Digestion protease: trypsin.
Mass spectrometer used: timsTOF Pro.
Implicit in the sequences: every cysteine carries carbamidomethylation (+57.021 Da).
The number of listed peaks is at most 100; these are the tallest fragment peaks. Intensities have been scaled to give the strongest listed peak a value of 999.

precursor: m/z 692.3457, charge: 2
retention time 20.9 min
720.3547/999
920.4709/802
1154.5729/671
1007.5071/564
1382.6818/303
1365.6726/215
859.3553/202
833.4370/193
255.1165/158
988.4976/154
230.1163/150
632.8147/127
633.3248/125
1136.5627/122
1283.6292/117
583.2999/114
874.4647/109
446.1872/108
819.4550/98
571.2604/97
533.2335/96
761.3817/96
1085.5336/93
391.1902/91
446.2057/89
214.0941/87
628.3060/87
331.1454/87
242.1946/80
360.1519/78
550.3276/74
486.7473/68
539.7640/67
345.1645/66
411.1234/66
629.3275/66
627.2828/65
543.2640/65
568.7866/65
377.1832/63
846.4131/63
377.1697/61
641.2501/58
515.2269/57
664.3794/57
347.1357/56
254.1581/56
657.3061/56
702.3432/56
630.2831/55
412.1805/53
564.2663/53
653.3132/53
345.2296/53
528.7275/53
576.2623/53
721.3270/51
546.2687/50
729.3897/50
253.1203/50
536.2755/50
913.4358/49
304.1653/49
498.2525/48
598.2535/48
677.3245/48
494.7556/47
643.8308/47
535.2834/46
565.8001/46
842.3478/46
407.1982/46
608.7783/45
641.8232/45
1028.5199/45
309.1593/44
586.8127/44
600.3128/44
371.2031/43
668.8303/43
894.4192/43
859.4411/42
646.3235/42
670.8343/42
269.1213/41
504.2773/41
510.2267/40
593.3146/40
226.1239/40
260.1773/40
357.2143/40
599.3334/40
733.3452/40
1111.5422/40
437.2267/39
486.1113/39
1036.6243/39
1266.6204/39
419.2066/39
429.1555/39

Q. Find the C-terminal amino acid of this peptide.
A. Arginine, i.e. R.

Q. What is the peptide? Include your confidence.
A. TQFSSISEITDR (99%)

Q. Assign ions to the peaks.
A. 230.1163 b2, 360.1519 b3-17, 377.1832 b3, 391.1902 y3, 446.2057 b4-18, 504.2773 y4, 533.2335 b5-18, 568.7866 y10-18(2+), 632.8147 y11-18(2+), 633.3248 y5, 641.8232 y11(2+), 646.3235 b6-18, 702.3432 y6-18, 720.3547 y6, 733.3452 b7-18, 833.4370 y7, 920.4709 y8, 1007.5071 y9, 1136.5627 y10-18, 1154.5729 y10